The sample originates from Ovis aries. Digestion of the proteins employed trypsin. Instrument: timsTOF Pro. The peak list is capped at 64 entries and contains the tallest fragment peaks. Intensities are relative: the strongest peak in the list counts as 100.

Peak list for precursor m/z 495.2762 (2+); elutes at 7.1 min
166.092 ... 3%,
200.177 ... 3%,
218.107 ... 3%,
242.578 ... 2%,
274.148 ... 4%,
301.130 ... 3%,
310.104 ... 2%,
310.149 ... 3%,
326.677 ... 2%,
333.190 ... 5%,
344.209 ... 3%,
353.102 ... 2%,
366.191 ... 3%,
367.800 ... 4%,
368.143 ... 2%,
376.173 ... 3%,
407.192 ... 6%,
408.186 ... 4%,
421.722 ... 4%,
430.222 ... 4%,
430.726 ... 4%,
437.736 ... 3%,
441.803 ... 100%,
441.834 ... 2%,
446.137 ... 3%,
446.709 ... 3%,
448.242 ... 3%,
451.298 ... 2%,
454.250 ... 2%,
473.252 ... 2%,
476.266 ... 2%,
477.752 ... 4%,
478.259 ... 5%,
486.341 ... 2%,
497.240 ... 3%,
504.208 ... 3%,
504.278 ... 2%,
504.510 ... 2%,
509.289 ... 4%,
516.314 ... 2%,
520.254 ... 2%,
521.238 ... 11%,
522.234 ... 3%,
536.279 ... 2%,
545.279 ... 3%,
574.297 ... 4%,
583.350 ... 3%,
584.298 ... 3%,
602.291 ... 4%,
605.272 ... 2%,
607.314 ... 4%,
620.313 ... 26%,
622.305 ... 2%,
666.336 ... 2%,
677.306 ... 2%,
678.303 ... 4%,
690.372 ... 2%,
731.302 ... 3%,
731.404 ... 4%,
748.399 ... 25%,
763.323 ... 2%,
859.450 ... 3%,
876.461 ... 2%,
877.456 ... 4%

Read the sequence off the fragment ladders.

For precursor m/z 495.2762 and charge 2+: neutral mass 988.538 Da.

The y series is read from the C-terminus and starts from water plus a proton (19.018):
y ion 407.192: +388.174 = a gap, not read here
y ion 521.238: +114.046 = N
y ion 620.313: +99.075 = V
y ion 748.399: +128.086 = K
y ion 876.461: +128.062 = Q
Gap between the last y ion and the whole peptide (MH+): 113.08 = L/I

Result: LQKVN[388.174 Da], incomplete where a mass is shown. L is written for L/I.

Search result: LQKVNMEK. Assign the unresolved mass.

388.174 Da is MEK, whose residues add up to 388.178.
Total: 988.538 Da calculated, 988.538 Da from the precursor.

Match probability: 99%
Annotation: 407.19 -> y(3), 521.24 -> y(4), 620.31 -> y(5), 748.40 -> y(6), 876.46 -> y(7), 583.35 -> b(5), 504.21 -> y(4)-17, 602.29 -> y(5)-18, 366.19 -> y(6)-17^2, 859.45 -> y(7)-17, 430.22 -> y(7)-17^2, 451.30 -> b(4)-18, 473.25 -> int(KVNM), 430.73 -> y(7)-17^2+i